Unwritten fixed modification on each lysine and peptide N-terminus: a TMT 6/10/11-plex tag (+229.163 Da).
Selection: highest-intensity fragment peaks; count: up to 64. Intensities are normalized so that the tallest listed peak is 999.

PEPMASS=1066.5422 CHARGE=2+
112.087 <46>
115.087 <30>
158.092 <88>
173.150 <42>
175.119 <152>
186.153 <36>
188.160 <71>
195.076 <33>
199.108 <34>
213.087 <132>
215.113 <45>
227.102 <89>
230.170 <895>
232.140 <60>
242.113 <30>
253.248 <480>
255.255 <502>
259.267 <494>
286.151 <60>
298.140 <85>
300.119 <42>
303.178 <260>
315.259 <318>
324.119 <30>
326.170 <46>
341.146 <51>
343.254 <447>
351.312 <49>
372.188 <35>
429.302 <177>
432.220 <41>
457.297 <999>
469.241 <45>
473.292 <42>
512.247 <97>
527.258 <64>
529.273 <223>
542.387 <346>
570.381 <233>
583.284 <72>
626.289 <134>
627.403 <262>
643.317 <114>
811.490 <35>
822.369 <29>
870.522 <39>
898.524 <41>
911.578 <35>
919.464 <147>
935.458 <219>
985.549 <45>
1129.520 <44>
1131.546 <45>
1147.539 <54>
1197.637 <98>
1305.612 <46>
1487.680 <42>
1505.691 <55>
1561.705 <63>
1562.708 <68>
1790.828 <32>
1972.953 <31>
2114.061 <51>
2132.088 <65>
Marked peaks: no assignments
Proposed sequence: no peptide assigned

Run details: Sample species: Lathyrus oleraceus subsp. oleraceus. The sample: material: seed protein isolate. Enzyme: trypsin. MS used: Q Exactive.